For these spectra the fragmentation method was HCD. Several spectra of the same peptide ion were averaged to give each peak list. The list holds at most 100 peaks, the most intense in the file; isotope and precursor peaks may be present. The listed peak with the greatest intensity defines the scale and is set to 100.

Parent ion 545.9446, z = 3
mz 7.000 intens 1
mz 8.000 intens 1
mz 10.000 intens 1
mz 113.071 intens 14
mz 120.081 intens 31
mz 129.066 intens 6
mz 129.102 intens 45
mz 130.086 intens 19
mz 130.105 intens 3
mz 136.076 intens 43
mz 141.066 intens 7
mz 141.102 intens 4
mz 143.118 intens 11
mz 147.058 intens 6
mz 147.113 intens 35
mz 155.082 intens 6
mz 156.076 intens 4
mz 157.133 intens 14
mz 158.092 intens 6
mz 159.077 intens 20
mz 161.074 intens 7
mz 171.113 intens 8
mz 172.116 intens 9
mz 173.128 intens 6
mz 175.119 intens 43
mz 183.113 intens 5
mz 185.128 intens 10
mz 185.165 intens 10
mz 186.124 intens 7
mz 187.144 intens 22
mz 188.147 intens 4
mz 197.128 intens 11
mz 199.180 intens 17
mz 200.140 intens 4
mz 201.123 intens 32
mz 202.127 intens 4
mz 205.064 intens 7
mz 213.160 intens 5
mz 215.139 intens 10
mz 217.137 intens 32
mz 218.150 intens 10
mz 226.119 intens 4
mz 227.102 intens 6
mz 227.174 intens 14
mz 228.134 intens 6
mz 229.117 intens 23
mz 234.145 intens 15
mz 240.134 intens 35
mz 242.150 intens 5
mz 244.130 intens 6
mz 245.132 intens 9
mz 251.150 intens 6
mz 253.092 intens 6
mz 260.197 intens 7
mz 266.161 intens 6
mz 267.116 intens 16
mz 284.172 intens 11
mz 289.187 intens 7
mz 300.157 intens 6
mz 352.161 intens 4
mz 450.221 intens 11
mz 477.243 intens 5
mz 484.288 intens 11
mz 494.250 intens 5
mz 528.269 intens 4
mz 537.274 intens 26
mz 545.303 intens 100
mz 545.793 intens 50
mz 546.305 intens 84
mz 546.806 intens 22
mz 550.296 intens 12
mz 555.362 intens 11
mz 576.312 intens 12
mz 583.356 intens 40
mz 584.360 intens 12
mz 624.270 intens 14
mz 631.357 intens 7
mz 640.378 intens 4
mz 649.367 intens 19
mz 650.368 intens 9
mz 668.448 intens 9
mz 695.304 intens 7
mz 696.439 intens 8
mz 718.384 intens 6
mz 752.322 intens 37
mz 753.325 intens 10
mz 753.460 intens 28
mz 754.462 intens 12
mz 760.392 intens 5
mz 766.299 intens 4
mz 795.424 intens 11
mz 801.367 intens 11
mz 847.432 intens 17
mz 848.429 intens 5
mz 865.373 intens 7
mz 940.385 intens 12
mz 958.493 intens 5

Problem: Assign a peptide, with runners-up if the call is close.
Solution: LRDVVIGMGAC[Propionamide]TDSK
Match probability: 0.99

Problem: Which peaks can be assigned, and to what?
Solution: y1 147.113, y2 234.145, y4 450.221, y5 624.270, y6 695.304, y7 752.322, y9 940.385, b4 484.288, b5 583.356, b6 696.439, b7 753.460, y1-H2O 129.102, y1-NH3 130.086, a5 555.362, a6 668.448, y1-H2O 13C 130.105, b5 13C 584.360, y7 13C 753.325, b7 13C 754.462

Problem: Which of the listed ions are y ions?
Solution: y1, y2, y4, y5, y6, y7 and y9.

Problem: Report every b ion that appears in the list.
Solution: b4, b5, b6 and b7.

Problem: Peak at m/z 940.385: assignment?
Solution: m/z 940.385 = y9; the last 9 residues (GMGACTDSK), charge 1+.

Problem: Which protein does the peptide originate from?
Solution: Purine nucleoside phosphorylase DeoD-type (deoD, P0ABP8), residues 101 to 115.